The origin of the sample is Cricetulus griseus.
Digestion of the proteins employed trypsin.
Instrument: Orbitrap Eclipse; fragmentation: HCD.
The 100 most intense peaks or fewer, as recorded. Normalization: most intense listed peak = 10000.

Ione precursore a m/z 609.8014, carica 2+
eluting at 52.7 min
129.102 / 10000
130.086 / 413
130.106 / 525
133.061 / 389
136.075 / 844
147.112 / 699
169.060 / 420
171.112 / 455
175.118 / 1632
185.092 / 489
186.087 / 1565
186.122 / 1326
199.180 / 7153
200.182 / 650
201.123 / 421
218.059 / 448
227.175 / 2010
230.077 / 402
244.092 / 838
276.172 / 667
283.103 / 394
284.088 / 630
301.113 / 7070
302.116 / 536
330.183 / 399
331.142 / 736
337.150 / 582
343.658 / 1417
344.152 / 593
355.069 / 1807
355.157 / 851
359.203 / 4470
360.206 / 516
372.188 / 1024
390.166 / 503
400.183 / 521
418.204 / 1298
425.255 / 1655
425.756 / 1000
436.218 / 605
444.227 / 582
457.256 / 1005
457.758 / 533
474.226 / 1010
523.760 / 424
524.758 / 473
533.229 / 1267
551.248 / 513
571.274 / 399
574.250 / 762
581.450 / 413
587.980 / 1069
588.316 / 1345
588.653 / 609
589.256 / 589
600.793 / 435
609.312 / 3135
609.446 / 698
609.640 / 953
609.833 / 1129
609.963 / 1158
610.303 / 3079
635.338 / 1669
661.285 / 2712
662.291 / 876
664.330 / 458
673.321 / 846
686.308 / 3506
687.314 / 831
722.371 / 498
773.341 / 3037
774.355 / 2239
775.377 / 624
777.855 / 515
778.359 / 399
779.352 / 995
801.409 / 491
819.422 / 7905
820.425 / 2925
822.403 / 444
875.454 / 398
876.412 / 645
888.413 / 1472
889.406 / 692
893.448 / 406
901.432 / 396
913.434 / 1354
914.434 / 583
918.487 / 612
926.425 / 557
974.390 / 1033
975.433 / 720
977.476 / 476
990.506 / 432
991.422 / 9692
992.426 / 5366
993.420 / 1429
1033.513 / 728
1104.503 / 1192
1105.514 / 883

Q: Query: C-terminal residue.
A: Lysine (K).

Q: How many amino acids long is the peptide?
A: 11 residues in total.

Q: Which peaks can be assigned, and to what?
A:
147.112: y1 +K
635.338: y5
722.371: y6 +S
819.422: y7 +P
918.487: y8 +V
1033.513: y9 +D
186.087: b2 +AN
301.113: b3 +D
400.183: b4 +V
129.102: y1-H2O
130.086: y1-NH3
801.409: y7-H2O
169.060: b2-NH3
283.103: b3-H2O
284.088: b3-NH3
372.188: a4
600.793: parent-H2O²⁺
390.166: int PYE
574.250: int PSPYE
673.321: int PSPYEV
136.075: immonium Y
130.106: y1-H2O+i
302.116: b3+i
820.425: y7+i

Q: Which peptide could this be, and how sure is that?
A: ANDVPSPYEVK
P(correct): 99%

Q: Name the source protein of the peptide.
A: Protein disulfide-isomerase (Pdia3, Q91Z81), residues 438 to 448 (not unique: other genes encoding it, 2).

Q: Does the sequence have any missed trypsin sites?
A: No.

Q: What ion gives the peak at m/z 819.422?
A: That peak, m/z 819.422, is y7: the last 7 residues (PSPYEVK), charge 1+.

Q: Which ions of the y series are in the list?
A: y1, y5, y6, y7, y8 and y9.